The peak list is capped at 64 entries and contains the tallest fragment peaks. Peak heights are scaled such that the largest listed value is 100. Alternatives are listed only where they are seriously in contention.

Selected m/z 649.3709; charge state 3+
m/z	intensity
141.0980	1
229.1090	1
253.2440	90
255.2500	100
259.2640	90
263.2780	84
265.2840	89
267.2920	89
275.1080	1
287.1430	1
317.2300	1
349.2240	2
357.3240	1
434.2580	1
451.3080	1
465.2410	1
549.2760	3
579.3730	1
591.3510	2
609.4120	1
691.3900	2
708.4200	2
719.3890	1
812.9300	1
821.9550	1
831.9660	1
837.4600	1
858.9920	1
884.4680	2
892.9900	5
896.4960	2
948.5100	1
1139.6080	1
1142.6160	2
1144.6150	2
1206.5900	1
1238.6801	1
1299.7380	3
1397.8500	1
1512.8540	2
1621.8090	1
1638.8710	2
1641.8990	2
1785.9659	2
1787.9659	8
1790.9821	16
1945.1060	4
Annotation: {"b1": 434.2580, "b2": 549.2760, "y2": 579.3730, "y3-17": 691.3900, "y3": 708.4200, "y4": 837.4600, "b5": 1238.6801, "y6": 1397.8500, "y7": 1512.8540}
Peptide: [+304.2071]-EDQK[+304.2071]EEK[+304.2071]Q
Reliability: fairly confident, 90%
PTMs: a TMTpro tag on the N-terminus, a TMTpro tag on K4 and a TMTpro tag on K7
Calculated mass: 1945.0938 Da
Precursor error: -1.5 ppm
Bond coverage: 5 of 7

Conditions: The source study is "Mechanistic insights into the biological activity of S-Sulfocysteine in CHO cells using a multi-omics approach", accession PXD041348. The sample is from Cricetulus griseus. Sample conditions: run type: fraction series; strain: CHO-K1 GS; material: cells; extract: tryptic peptides, high pH reversed-phase fraction; fraction: fraction 2. The digestion used trypsin. Spectra from timsTOF Pro.